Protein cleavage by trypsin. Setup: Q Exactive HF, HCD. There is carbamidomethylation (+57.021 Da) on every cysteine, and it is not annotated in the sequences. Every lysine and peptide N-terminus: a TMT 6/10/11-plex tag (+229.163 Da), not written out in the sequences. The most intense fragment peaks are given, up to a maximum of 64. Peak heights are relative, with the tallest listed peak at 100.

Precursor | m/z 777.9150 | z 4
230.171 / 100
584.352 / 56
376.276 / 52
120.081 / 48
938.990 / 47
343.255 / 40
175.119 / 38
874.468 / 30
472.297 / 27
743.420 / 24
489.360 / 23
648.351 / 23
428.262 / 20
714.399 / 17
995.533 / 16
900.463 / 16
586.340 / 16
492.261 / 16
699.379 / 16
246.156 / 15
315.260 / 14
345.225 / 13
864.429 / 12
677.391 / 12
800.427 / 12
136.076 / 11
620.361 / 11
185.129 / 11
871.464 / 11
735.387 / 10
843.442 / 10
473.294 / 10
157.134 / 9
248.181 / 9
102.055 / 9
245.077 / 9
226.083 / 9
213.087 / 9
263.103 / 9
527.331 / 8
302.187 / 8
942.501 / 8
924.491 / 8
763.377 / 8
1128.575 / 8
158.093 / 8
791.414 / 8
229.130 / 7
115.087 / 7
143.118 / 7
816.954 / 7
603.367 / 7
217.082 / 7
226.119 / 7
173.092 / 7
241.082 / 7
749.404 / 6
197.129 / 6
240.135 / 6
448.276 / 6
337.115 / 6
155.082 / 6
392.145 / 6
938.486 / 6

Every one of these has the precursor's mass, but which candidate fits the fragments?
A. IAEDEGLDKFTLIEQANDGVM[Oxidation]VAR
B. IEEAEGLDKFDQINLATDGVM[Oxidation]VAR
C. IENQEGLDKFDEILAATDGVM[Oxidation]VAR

Selected: C, IENQEGLDKFDEILAATDGVM[Oxidation]VAR.

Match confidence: 0.99
Annotated peaks:
m/z 230.171: whole tag
m/z 584.352: y6-CH4SO
m/z 120.081: immonium F
m/z 938.990: b12(2+)
m/z 343.255: b1
m/z 175.119: y1
m/z 874.468: b11(2+)
m/z 472.297: b2
m/z 743.420: b9(2+)
m/z 648.351: y6
m/z 428.262: y4-CH4SO
m/z 714.399: b4
m/z 995.533: b13(2+)
m/z 900.463: b6
m/z 586.340: b3
m/z 492.261: y4
m/z 699.379: y7-CH4SO
m/z 246.156: y2
m/z 315.260: a1
m/z 345.225: y3
m/z 864.429: y8
m/z 800.427: y8-CH4SO
m/z 620.361: internal DKF
m/z 185.129: internal LA
m/z 871.464: y9-CH4SO
m/z 735.387: internal DKFD
m/z 843.442: b5
m/z 473.294: internal DK
m/z 157.134: internal LA-CO
m/z 102.055: immonium E
m/z 245.077: internal DE
m/z 263.103: internal FD
m/z 527.331: y5-CH4SO
m/z 942.501: y10-CH4SO
m/z 763.377: y7
m/z 1128.575: b8
m/z 158.093: y1-NH3
m/z 229.130: y2-NH3
m/z 816.954: b10(2+)
m/z 217.082: internal TD
m/z 173.092: internal AT
m/z 749.404: internal KFDE
m/z 155.082: internal AT-H2O
m/z 392.145: internal FDE